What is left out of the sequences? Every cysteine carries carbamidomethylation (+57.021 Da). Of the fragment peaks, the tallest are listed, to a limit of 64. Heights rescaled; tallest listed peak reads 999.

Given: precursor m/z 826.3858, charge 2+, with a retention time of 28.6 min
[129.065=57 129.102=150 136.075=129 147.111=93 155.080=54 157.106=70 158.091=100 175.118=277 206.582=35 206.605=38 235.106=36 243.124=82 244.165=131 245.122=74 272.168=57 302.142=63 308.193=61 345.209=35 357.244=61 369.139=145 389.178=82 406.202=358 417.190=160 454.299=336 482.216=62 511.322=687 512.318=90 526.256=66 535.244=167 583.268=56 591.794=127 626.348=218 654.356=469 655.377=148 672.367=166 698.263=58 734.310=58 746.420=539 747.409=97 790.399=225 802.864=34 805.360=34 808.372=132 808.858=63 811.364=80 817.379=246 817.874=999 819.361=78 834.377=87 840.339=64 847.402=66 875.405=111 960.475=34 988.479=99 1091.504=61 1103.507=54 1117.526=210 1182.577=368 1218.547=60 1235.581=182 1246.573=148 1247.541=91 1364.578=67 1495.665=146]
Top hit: RMEGSGSLGLEESGSR, probability 90%
PTMs: none
Monoisotopic mass: 1650.7631 Da
Mass error: -3.7 ppm
Backbone bonds with an ion: 7 of 15
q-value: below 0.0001
Source protein: Nuclear inhibitor of protein phosphatase 1 (Ppp1r8, Q8R3G1)
Precursor neutral mass: 1650.757 Da
Interpreted peaks: 175.118 = y1, 406.202 = y4, 535.244 = y5, 1235.581 = y13, 1495.665 = y15, 417.190 = b3, 875.405 = b9, 988.479 = b10, 1117.526 = b11, 1246.573 = b12, 157.106 = y1-H2O, 158.091 = y1-NH3, 245.122 = y2-NH3, 302.142 = y3-NH3, 389.178 = y4-NH3, 1218.547 = y13-NH3, 847.402 = a9, 817.379 = prec-H2O++, 817.874 = prec-NH3++

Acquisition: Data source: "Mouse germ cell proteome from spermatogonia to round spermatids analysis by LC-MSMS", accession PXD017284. Species sampled: Mus musculus. Proteins were subjected to digestion with trypsin. Run on Q Exactive HF, fragmented with HCD.